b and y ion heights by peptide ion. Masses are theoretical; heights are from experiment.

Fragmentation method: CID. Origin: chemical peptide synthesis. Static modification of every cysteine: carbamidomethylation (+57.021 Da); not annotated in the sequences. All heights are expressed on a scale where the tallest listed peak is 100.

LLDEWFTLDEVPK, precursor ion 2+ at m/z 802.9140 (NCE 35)
227.175, 1 [b2]
244.166, 24 [y2]
342.202, 10 [b3]
343.234, 14 [y3]
471.245, 11 [b4]
472.277, 14 [y4]
587.304, 41 [y5]
657.324, 30 [b5]
689.830, 2 [y11^2]
700.388, 24 [y6]
746.372, 2 [y12^2]
905.440, 10 [b7]
948.504, 100 [y8]
1018.524, 17 [b8]
1133.551, 10 [b9]
1134.583, 50 [y9]
1262.594, 15 [b10]
1263.626, 19 [y10]
1361.662, 49 [b11]
1378.652, 36 [y11]
1458.715, 2 [b12]

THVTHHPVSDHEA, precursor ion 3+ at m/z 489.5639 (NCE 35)
178.582, 4 [y3^2]
219.098, 4 [y2]
239.114, 50 [b2]
338.182, 17 [b3]
356.156, 11 [y3]
357.178, 74 [b6^2]
377.672, 76 [y7^2]
405.704, 7 [b7^2]
439.230, 9 [b4]
446.201, 41 [y8^2]
455.238, 35 [b8^2]
471.183, 20 [y4]
514.731, 17 [y9^2]
556.268, 41 [b10^2]
558.215, 41 [y5]
565.255, 43 [y10^2]
576.289, 33 [b5]
614.789, 98 [y11^2]
624.797, 100 [b11^2]
657.284, 7 [y6]
683.318, 7 [y12^2]
689.318, 4 [b12^2]
713.348, 46 [b6]
754.337, 74 [y7]
891.396, 7 [y8]
1111.528, 4 [b10]

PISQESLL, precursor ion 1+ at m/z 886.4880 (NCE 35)
298.176, 5 [b3]
426.235, 20 [b4]
555.277, 63 [b5]
589.319, 9 [y5]
642.309, 44 [b6]
676.351, 9 [y6]
755.393, 100 [b7]

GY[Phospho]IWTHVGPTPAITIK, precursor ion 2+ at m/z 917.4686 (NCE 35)
301.058, 4 [b2]
361.245, 9 [y3]
414.142, 8 [b3]
420.763, 1 [y8^2]
474.329, 7 [y4]
497.713, 2 [b8^2]
498.808, 1 [y10^2]
545.366, 3 [y5]
567.338, 5 [y11^2]
596.763, 2 [b10^2]
600.222, 11 [b4]
617.861, 4 [y12^2]
642.419, 27 [y6]
645.289, 2 [b11^2]
680.808, 5 [b12^2]
701.269, 11 [b5]
710.901, 8 [y13^2]
737.350, 4 [b13^2]
743.466, 8 [y7]
767.443, 9 [y14^2]
787.874, 12 [b14^2]
838.328, 19 [b6]
840.519, 28 [y8]
844.416, 18 [b15^2]
888.958, 21 [y15^2]
897.540, 100 [y9]
937.397, 55 [b7]
994.418, 26 [b8]
996.609, 30 [y10]
1091.471, 3 [b9]
1133.668, 35 [y11]
1192.519, 10 [b10]
1234.715, 20 [y12]
1289.571, 3 [b11]
1360.609, 11 [b12]
1420.795, 3 [y13]
1473.693, 18 [b13]
1574.740, 3 [b14]
1687.824, 5 [b15]

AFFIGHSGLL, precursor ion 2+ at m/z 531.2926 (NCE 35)
219.113, 26 [b2]
245.186, 3 [y2]
366.181, 35 [b3]
389.239, 5 [y4]
409.203, 5 [b8^2]
422.240, 50 [y8^2]
465.745, 49 [b9^2]
479.265, 27 [b4]
495.774, 11 [y9^2]
583.320, 64 [y6]
673.346, 9 [b6]
696.404, 56 [y7]
760.378, 3 [b7]
817.399, 13 [b8]
843.472, 100 [y8]
930.483, 73 [b9]

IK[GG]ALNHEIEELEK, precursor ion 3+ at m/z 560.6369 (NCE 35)
195.123, 1 [y3^2]
214.137, 3 [b3^2]
270.679, 20 [b4^2]
276.155, 16 [y2]
324.166, 4 [y5^2]
327.700, 4 [b5^2]
356.229, 18 [b2]
380.708, 3 [y6^2]
389.239, 17 [y3]
396.230, 39 [b6^2]
427.266, 8 [b3]
445.229, 6 [y7^2]
460.751, 100 [b7^2]
513.759, 25 [y8^2]
517.293, 34 [b8^2]
518.282, 31 [y4]
540.350, 16 [b4]
570.780, 9 [y9^2]
581.814, 11 [b9^2]
627.322, 15 [y10^2]
646.336, 43 [b10^2]
647.325, 39 [y5]
654.393, 57 [b5]
662.841, 89 [y11^2]
702.878, 26 [b11^2]
760.409, 75 [y6]
767.399, 18 [b12^2]
783.910, 50 [y12^2]
791.452, 8 [b6]
889.451, 26 [y7]
920.495, 5 [b7]
1026.510, 3 [y8]
1033.579, 3 [b8]
1162.621, 2 [b9]
1291.664, 1 [b10]

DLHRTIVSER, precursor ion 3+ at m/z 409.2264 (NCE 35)
175.119, 24 [y1]
183.592, 4 [b3^2]
229.118, 7 [b2]
245.635, 4 [y4^2]
261.643, 6 [b4^2]
302.177, 2 [y5^2]
304.162, 7 [y2]
312.167, 22 [b5^2]
352.701, 4 [y6^2]
366.177, 17 [b3]
368.709, 52 [b6^2]
391.194, 50 [y3]
418.243, 11 [b7^2]
430.751, 37 [y7^2]
461.759, 6 [b8^2]
490.262, 93 [y4]
499.281, 100 [y8^2]
522.278, 7 [b4]
526.280, 24 [b9^2]
555.823, 4 [y9^2]
603.346, 6 [y5]
623.326, 9 [b5]
704.394, 4 [y6]
736.410, 4 [b6]

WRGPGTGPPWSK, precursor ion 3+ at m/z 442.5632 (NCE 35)
307.668, 85 [y5^2]
328.169, 8 [b6^2]
336.179, 31 [y6^2]
343.188, 15 [b2]
356.680, 31 [b7^2]
386.703, 23 [y7^2]
405.206, 8 [b8^2]
517.277, 62 [y4]
554.283, 15 [b5]
570.301, 15 [y11^2]
590.288, 15 [b11^2]
614.330, 100 [y5]
655.331, 23 [b6]
671.351, 31 [y6]
712.353, 23 [b7]

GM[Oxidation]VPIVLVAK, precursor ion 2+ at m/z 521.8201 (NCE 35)
205.064, 25 [b2]
218.150, 4 [y2]
304.133, 33 [b3]
317.218, 4 [y3]
370.257, 2 [y7^2]
419.792, 3 [y8^2]
430.302, 4 [y4]
493.309, 6 [y9^2]
529.371, 1 [y5]
613.338, 3 [b6]
642.455, 1 [y6]
726.422, 4 [b7]
739.508, 100 [y7]
825.490, 9 [b8]
838.576, 22 [y8]
896.527, 3 [b9]

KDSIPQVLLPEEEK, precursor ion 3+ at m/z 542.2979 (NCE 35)
244.129, 1 [b2]
316.150, 13 [y5^2]
331.161, 1 [b3]
335.182, 6 [b6^2]
372.692, 8 [y6^2]
384.716, 25 [b7^2]
429.234, 12 [y7^2]
441.258, 24 [b8^2]
444.245, 35 [b4]
478.769, 4 [y8^2]
497.800, 48 [b9^2]
534.241, 6 [y4]
591.324, 6 [y10^2]
631.293, 100 [y5]
669.357, 14 [b6]
675.369, 1 [b12^2]
739.891, 1 [b13^2]
744.377, 38 [y6]
748.896, 1 [y13^2]
768.425, 20 [b7]
857.461, 19 [y7]
881.509, 7 [b8]
956.530, 4 [y8]
994.593, 5 [b9]

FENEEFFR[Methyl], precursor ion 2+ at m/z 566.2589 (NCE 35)
189.135, 6 [y1]
277.118, 33 [b2]
336.203, 13 [y2]
391.161, 6 [b3]
428.203, 6 [y6^2]
483.271, 29 [y3]
492.725, 6 [y7^2]
520.204, 26 [b4]
612.314, 56 [y4]
649.246, 7 [b5]
741.357, 18 [y5]
796.315, 3 [b6]
855.400, 100 [y6]
943.383, 6 [b7]
984.442, 5 [y7]

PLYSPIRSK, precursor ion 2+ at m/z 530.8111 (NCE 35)
211.144, 36 [b2]
234.145, 3 [y2]
300.695, 3 [y5^2]
344.211, 2 [y6^2]
374.207, 19 [b3]
390.246, 4 [y3]
414.242, 2 [b7^2]
425.743, 22 [y7^2]
457.758, 7 [b8^2]
461.239, 16 [b4]
482.285, 17 [y8^2]
503.330, 3 [y4]
558.292, 1 [b5]
600.383, 58 [y5]
671.376, 2 [b6]
687.415, 59 [y6]
827.477, 4 [b7]
850.478, 100 [y7]
914.509, 2 [b8]
963.562, 7 [y8]

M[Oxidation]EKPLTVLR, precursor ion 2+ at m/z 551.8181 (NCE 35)
175.119, 2 [y1]
277.085, 10 [b2]
288.203, 2 [y2]
349.732, 8 [y6^2]
387.271, 4 [y3]
405.180, 8 [b3]
413.779, 12 [y7^2]
478.300, 2 [y8^2]
488.319, 6 [y4]
502.233, 1 [b4]
601.403, 3 [y5]
615.317, 2 [b5]
698.456, 100 [y6]
716.365, 1 [b6]
815.433, 2 [b7]
826.551, 11 [y7]
928.517, 3 [b8]
955.594, 2 [y8]